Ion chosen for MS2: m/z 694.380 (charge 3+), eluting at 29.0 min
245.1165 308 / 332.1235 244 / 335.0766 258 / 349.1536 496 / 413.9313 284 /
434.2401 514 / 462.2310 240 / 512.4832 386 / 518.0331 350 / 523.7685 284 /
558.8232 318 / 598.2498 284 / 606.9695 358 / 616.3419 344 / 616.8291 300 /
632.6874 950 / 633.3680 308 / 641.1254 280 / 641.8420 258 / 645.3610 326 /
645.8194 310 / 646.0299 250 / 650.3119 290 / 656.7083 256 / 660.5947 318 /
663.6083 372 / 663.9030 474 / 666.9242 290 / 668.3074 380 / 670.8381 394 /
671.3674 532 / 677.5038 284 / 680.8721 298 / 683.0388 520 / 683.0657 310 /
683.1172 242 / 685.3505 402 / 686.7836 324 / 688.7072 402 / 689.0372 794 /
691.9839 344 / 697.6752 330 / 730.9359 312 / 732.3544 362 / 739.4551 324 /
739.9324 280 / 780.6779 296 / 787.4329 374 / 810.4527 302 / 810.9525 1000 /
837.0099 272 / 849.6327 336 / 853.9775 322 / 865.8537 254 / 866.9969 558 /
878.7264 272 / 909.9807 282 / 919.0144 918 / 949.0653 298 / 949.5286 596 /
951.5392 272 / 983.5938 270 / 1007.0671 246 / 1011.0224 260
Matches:
- ANYILFKGKWKKPFDPE | 90%
Modifications: none
Bonds covered: 6 of 16
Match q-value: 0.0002
What each peak is:
245.1165 308 = y2 / 332.1235 244 = b3-NH3 / 335.0766 258 = unassigned / 349.1536 496 = b3 / 413.9313 284 = unassigned /
434.2401 514 = a4 / 462.2310 240 = b4 / 512.4832 386 = unassigned / 518.0331 350 = unassigned / 523.7685 284 = y8(2+) /
558.8232 318 = unassigned / 598.2498 284 = unassigned / 606.9695 358 = unassigned / 616.3419 344 = unassigned / 616.8291 300 = unassigned /
632.6874 950 = y15(3+) / 633.3680 308 = unassigned / 641.1254 280 = unassigned / 641.8420 258 = unassigned / 645.3610 326 = unassigned /
645.8194 310 = unassigned / 646.0299 250 = unassigned / 650.3119 290 = unassigned / 656.7083 256 = unassigned / 660.5947 318 = unassigned /
663.6083 372 = unassigned / 663.9030 474 = unassigned / 666.9242 290 = unassigned / 668.3074 380 = unassigned / 670.8381 394 = unassigned /
671.3674 532 = y11-H2O(2+) / 677.5038 284 = unassigned / 680.8721 298 = unassigned / 683.0388 520 = unassigned / 683.0657 310 = unassigned /
683.1172 242 = unassigned / 685.3505 402 = unassigned / 686.7836 324 = unassigned / 688.7072 402 = precursor-NH3(3+) / 689.0372 794 = precursor-NH3(3+) M+1 /
691.9839 344 = unassigned / 697.6752 330 = unassigned / 730.9359 312 = b12-NH3(2+) / 732.3544 362 = y6 / 739.4551 324 = unassigned /
739.9324 280 = unassigned / 780.6779 296 = unassigned / 787.4329 374 = unassigned / 810.4527 302 = y13(2+) / 810.9525 1000 = unassigned /
837.0099 272 = unassigned / 849.6327 336 = unassigned / 853.9775 322 = unassigned / 865.8537 254 = unassigned / 866.9969 558 = y14(2+) /
878.7264 272 = unassigned / 909.9807 282 = unassigned / 919.0144 918 = b15(2+) / 949.0653 298 = unassigned / 949.5286 596 = unassigned /
951.5392 272 = unassigned / 983.5938 270 = unassigned / 1007.0671 246 = unassigned / 1011.0224 260 = unassigned

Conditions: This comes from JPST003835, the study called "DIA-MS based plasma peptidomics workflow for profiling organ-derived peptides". The sample under study is from Mus musculus. Conditions of this sample: material: liver; extract: endogenous peptide extract. No protease step here; the peptides were measured undigested. Run on timsTOF HT.